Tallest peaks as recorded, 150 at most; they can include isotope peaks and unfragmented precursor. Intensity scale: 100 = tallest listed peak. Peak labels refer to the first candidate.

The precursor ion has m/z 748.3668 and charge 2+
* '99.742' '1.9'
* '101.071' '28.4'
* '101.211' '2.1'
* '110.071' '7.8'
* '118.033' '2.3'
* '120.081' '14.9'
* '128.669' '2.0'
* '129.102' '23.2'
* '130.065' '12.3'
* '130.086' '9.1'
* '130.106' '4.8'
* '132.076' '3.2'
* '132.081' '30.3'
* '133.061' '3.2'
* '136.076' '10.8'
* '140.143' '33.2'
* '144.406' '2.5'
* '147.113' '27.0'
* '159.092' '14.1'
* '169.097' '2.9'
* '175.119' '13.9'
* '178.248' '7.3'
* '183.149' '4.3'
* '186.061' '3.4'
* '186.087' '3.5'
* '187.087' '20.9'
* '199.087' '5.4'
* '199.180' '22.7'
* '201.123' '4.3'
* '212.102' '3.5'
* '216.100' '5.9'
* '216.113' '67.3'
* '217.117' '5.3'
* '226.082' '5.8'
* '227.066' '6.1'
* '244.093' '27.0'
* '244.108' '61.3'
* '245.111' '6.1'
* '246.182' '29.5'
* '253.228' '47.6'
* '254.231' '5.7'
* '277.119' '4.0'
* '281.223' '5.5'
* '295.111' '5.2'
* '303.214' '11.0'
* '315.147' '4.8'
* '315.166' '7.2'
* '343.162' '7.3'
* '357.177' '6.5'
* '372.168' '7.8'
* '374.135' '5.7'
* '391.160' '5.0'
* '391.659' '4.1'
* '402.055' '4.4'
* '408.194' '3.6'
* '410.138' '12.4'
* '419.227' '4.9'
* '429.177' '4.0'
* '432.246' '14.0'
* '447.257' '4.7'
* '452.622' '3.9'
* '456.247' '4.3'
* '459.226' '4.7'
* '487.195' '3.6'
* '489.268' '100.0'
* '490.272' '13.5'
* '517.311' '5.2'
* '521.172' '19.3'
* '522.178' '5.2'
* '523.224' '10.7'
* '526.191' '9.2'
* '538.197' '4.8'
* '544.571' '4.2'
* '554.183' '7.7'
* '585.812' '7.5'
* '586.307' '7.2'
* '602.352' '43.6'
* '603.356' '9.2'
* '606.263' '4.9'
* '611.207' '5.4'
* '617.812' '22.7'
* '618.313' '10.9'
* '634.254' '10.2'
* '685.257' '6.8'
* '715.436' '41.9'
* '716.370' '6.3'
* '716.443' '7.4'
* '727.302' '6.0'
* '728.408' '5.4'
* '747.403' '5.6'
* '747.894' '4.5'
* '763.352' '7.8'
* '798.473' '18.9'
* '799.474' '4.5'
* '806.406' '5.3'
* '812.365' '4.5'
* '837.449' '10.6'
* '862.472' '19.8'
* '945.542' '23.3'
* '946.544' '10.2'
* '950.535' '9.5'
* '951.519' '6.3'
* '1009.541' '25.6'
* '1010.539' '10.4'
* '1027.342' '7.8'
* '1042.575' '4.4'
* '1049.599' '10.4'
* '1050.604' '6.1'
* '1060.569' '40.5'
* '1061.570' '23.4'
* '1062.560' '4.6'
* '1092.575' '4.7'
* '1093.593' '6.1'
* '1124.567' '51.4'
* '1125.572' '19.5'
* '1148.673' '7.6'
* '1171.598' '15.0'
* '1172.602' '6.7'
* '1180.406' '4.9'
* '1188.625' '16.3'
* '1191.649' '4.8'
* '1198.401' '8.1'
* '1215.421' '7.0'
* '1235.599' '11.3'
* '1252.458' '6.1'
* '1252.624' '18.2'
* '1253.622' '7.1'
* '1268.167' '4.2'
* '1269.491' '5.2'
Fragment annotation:
147.11	y1
246.18	y2
432.25	y4
489.27	y5
602.35	y6
715.44	y7
862.47	y8
1009.54	y9
1124.57	y10
1252.62	y11
244.11	b2
372.17	b3
487.20	b4
129.10	y1-H2O
130.09	y1-NH3
798.47	y8-CH4SO
945.54	y9-CH4SO
1060.57	y10-CH4SO
1188.63	y11-CH4SO
1235.60	y11-NH3
617.81	y11-H2O++
216.11	a2
716.37	precursor-CH4SO++
216.10	int(QD-CO)
244.09	int(QD)
295.11	int(FM[+15.9949])
315.15	int(WQ)
343.16	int(GGEV)
357.18	int(IGGE)
391.16	int(QDF)
408.19	int(FM[+15.9949]L)
410.14	int(DFM[+15.9949])
523.22	int(DFM[+15.9949]L)
538.20	int(QDFM[+15.9949])
101.07	immonium Q
120.08	immonium F
159.09	immonium W
130.11	y1-H2O isotope
217.12	a2 isotope
245.11	b2 isotope
490.27	y5 isotope
603.36	y6 isotope
618.31	y11-H2O++ isotope
716.44	y7 isotope
799.47	y8-CH4SO isotope
946.54	y9-CH4SO isotope
1010.54	y9 isotope
1061.57	y10-CH4SO isotope
1125.57	y10 isotope
1253.62	y11 isotope
Proposed peptides:
1. GWQDFM[+15.9949]LIGGEVK 0.99
PTMs: oxidation on M6
Formula: C68H102N16O20S
Theoretical neutral mass: 1494.7177 Da
Intensity explained: 61%
Bond coverage: 10 of 12
From protein: Uncharacterized protein (CUB97_08005, A0A2D3M5J7)
Protein positions: 395-407
Taxon: Prevotella intermedia
Measured neutral mass: 1494.719 Da
Order not fixed by the main ion series: G1-W2, G10-E11

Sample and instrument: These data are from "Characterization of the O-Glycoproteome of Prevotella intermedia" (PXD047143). Material from Prevotella intermedia ATCC 25611 = DSM 20706 was analysed. Sample details: strain: ATCC 25611. The peptides result from digestion with trypsin. Recorded on Orbitrap Fusion Lumos.